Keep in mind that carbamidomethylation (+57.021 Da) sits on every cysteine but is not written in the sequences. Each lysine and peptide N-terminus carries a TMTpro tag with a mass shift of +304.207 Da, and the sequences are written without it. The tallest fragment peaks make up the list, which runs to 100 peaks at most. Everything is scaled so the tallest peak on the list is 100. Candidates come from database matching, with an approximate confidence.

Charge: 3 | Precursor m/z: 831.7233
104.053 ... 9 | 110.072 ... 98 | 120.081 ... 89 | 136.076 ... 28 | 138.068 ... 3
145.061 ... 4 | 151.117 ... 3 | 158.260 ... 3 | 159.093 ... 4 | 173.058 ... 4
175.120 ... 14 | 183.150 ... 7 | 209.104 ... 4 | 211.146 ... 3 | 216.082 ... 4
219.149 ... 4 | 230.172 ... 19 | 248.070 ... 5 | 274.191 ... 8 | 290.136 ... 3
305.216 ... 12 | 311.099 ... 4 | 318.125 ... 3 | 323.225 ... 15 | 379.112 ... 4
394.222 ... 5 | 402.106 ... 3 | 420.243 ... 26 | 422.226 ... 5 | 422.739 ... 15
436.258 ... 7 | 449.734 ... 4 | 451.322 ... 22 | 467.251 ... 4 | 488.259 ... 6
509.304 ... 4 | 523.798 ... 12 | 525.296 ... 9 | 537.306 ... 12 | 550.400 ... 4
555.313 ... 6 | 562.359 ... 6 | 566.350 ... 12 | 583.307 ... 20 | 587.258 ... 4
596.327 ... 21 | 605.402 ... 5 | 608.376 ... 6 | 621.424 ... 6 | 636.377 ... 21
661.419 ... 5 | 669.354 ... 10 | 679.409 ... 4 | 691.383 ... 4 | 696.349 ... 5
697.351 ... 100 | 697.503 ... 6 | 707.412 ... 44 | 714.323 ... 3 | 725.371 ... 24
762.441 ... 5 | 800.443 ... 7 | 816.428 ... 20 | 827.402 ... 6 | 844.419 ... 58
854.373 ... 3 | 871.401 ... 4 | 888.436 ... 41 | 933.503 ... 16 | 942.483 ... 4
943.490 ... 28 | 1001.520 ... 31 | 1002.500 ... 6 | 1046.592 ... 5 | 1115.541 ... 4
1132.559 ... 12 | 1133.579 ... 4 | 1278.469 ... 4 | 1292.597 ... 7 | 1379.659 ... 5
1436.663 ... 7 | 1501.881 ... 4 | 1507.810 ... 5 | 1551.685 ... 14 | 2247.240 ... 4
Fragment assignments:
y1 +R	175.120
y2 +V	274.191
y4 +NH	525.296
y5 +A	596.327
y6 +E	725.371
y7 +Y	888.436
y8 +L	1001.520
y9 +M	1132.559
y10 +C	1292.597
b1 +D	420.243
b2 +Y	583.307
b3 +N	697.351
b4 +F	844.419
b5 +V	943.490
y3-NH3	394.222
y7-NH3	871.401
y9-NH3	1115.541
a2	555.313
a3	669.354
a4	816.428
GS internal	145.061
SC internal	248.070
SCM internal	379.112
immonium M	104.053
immonium H	110.072
immonium F	120.081
immonium Y	136.076
intact tag	305.216
Putative peptide: DYNFVNGSCMLYEANHVR [fairly confident, 90%]
Modified residues: only the fixed ones
Precursor mass error: -2.3 ppm
Intensity explained: 63%
Bond coverage: 14 of 17
Precursor neutral mass: 2492.148 Da
Order taken from the database: N6-S8, N15-H16

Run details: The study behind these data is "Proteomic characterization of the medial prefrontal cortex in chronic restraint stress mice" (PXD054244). Sampled organism(s): Mus musculus. Sample details: material: medial prefrontal cortex. Cleaved with trypsin. What were the spectra measured on? Orbitrap Fusion Lumos.